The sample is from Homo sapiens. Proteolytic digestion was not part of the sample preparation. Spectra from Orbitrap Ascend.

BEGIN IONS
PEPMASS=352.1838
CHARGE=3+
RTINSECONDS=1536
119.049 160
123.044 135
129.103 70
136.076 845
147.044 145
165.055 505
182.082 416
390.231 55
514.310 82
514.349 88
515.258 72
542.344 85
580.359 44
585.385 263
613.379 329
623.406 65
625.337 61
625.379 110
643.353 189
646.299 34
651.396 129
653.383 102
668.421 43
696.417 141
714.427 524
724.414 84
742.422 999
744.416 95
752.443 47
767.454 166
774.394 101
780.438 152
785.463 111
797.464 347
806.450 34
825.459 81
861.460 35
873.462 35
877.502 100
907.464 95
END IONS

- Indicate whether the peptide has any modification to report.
  No reportable modification.

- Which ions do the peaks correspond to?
  742.422 [b7]; 136.076 [immonium Y]; 714.427 [a7]; 182.082 [y1]; 613.379 [b6]; 585.385 [a6]; 514.349 [a5]; 542.344 [b5]; 724.414 [b7-H2O]; 873.462 [b8]

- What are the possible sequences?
  * VKRSAAEMY - high, 98%